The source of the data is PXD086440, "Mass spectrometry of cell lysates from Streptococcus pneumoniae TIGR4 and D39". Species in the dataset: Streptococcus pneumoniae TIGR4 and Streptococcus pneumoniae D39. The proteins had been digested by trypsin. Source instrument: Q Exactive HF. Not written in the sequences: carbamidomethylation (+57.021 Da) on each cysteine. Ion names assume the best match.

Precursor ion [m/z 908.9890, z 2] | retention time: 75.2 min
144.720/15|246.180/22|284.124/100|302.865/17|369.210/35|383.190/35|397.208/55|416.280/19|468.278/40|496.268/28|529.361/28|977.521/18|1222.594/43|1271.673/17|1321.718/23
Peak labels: 246.18 = y2 +VK, 416.28 = y4 +AV, 529.36 = y5 +I, 1222.59 = y12, 1321.72 = y13 +V, 383.19 = b4, 496.27 = b5 +I, 468.28 = a5
Ranked matches: {"VPGEIVGADTFSDIAVVK": 0.90}
Modifications: none
Elemental formula: C82H133N19O27
Calculated monoisotopic mass: 1815.9618 Da
Intensity explained: 48%
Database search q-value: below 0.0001
Protein match: Serine protease (SPD_2068, A0A0H2ZQD7)
Residues: 140-157
Protein's organism: Streptococcus pneumoniae
Neutral mass: 1815.963 Da
Order not shown by the fragments: V1-E4, G7-D13, A15-V16, V17-K18